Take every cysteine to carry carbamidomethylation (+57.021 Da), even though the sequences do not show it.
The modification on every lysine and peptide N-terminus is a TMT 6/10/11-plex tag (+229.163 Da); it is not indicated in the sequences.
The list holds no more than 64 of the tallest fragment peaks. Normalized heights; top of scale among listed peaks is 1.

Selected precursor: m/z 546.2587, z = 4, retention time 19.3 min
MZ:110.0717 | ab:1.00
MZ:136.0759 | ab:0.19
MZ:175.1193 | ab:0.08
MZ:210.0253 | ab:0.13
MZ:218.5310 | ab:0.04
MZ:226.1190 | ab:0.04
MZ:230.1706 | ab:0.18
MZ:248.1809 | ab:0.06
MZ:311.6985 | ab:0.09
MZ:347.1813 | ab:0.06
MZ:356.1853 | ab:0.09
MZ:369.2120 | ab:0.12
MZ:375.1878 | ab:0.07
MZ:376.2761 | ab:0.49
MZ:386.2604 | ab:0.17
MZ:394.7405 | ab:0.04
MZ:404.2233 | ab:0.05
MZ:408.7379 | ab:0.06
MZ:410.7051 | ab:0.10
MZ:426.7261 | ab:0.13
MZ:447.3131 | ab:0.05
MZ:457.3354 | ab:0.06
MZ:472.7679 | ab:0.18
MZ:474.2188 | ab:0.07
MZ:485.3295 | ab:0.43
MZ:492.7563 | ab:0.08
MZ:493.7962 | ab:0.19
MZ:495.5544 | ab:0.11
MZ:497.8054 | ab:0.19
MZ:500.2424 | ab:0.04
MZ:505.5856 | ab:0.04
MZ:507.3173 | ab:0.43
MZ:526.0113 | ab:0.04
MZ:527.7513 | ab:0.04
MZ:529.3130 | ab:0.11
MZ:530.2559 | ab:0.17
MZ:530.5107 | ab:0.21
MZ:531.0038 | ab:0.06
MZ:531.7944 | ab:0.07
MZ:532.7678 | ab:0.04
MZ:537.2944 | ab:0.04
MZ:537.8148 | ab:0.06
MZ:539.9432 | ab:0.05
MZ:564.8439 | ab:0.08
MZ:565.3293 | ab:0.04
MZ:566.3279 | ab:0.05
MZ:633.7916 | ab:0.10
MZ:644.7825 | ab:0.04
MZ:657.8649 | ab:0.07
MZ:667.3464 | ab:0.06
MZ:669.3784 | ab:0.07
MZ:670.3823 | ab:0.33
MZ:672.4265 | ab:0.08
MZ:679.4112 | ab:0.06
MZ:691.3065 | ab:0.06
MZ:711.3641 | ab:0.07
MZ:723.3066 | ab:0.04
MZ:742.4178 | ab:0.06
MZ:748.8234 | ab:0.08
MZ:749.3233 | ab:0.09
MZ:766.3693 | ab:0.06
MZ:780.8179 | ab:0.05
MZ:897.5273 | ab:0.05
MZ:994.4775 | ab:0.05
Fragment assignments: 376.28 [y_1] | 507.32 [y_2] | 670.38 [y_3] | 404.22 [y_4(2+)] | 527.75 [y_6(2+)] | 723.31 [y_9(2+)] | 780.82 [y_10(2+)] | 386.26 [b_2] | 485.33 [b_3] | 311.70 [b_4(2+)] | 369.21 [b_5(2+)] | 426.73 [b_6(2+)] | 500.24 [b_7(2+)] | 644.78 [b_9(2+)] | 691.31 [y_9-CH4SO(2+)] | 748.82 [y_10-CH4SO(2+)] | 457.34 [a_3] | 530.26 [precursor-CH4SO(4+)] | 110.07 [imm(H)] | 136.08 [imm(Y)] | 230.17 [whole tag] | 530.51 [precursor-CH4SO(4+) 13C] | 749.32 [y_10-CH4SO(2+) 13C]
Peptide: GVVHDDM(ox)ECSHYMK 99%
Mods: oxidation on M7; Chemical formula: C86[13C]8H146N22[15N]2O29S3; Calculated mass: 2181.0059 Da; Mass error: -0.1 ppm; Share of listed intensity explained: 59%; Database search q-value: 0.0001; Order taken from the database: G1-V2

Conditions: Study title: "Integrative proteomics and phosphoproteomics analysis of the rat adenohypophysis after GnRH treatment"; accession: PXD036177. Species: Rattus norvegicus. Sample conditions: material: adenohypophysis; multiplexed conditions: negative control and GnRH (gonadorelin) treated. The peptides result from digestion with trypsin. Instrument used: Q Exactive HF. Fragmentation used: HCD.